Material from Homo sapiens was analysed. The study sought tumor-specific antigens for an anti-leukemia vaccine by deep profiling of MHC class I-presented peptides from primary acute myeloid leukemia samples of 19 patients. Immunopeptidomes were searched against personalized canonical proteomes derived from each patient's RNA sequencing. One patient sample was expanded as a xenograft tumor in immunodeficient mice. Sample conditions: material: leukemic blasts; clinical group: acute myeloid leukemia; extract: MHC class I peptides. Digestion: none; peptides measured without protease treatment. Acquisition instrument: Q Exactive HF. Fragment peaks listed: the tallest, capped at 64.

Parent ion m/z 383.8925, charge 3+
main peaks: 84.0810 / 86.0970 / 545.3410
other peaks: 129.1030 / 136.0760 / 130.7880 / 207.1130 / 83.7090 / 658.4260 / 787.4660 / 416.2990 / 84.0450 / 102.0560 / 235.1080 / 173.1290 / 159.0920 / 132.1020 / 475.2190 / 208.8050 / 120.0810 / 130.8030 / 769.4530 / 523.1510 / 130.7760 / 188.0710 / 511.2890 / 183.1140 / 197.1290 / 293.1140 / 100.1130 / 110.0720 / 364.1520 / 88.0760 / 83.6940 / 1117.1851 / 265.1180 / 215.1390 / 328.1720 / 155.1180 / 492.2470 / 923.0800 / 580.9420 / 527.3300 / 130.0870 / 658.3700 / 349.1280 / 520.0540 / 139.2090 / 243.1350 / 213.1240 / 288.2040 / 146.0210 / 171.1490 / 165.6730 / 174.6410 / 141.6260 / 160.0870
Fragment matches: immonium E-H2O (84.0450), immonium K-NH3 (84.0810), immonium L/I (86.0970), immonium E (102.0560), y1 (132.1020), immonium Y (136.0760), b2-NH3 (183.1140), y2 (288.2040), int(AYE) (364.1520), y3 (416.2990), b4-NH3 (475.2190), b4 (492.2470), y8(2+) (511.2890), y4-H2O (527.3300), y4 (545.3410), y5 (658.4260), y6-H2O (769.4530), y6 (787.4660)
Best candidate: KAYEIEKRL
Confidence: high, 99%
Competing matches: none
Mods: none; Molecular formula: C52H88N14O15; Precursor mass error: +0.3 ppm; Matched intensity: 61%; Backbone bonds with an ion: 7 of 8; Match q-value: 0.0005; Source protein: Histone lysine demethylase PHF8 (PHF8, Q9UPP1); Neutral mass: 1148.656 Da; Order not fixed by the main ion series: A2-Y3